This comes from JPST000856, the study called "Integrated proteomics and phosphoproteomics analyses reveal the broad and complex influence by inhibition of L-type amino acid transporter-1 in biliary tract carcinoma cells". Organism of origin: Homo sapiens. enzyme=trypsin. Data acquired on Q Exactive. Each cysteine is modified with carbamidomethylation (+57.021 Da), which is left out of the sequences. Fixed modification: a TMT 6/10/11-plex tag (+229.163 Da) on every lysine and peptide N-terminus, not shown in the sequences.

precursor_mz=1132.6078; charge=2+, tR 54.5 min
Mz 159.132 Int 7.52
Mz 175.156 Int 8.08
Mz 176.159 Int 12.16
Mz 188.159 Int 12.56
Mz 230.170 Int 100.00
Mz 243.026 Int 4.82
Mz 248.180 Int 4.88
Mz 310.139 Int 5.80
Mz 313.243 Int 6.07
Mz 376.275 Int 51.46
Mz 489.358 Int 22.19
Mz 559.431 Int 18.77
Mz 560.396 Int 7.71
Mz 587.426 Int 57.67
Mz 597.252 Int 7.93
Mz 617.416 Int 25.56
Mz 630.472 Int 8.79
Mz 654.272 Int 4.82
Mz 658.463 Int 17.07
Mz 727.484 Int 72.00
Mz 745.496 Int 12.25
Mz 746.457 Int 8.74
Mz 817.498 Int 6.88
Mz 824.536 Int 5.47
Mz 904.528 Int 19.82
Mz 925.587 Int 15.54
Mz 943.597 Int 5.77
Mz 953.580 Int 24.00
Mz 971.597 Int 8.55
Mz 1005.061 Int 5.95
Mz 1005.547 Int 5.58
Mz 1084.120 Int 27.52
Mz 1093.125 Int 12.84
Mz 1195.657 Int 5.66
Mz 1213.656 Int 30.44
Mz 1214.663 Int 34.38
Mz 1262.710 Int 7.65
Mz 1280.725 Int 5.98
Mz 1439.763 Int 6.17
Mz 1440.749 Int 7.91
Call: KAS[Phospho]PEPPDSAEGALK
Estimated probability: 0.98
Mods: phosphorylation on S3
Formula: C88[13C]12H166N20[15N]3O33P
Calculated mass: 2263.2070 Da
Precursor mass error: -2.6 ppm
Bond coverage: 11 of 14
Precursor neutral mass: 2263.201 Da
Residues the ladder does not order: P4-E5, P6-D8
Fragment matches: 230.170 [intact tag], 310.139 [internal-PPD], 376.275 [y(1)], 489.358 [y(2)], 559.431 [a(1)], 560.396 [y(3)], 587.426 [b(1)], 597.252 [internal-PPDSAE], 617.416 [y(4)], 630.472 [a(2)], 658.463 [b(2)], 727.484 [b(3)-H3PO4], 746.457 [y(5)], 817.498 [y(6)], 824.536 [b(4)-H3PO4], 904.528 [y(7)], 953.580 [b(5)-H3PO4], 1195.657 [y(10)-H2O], 1213.656 [y(10)], 1214.663 [y(10) 13C], 1262.710 [b(8)-H3PO4], 1439.763 [y(12)]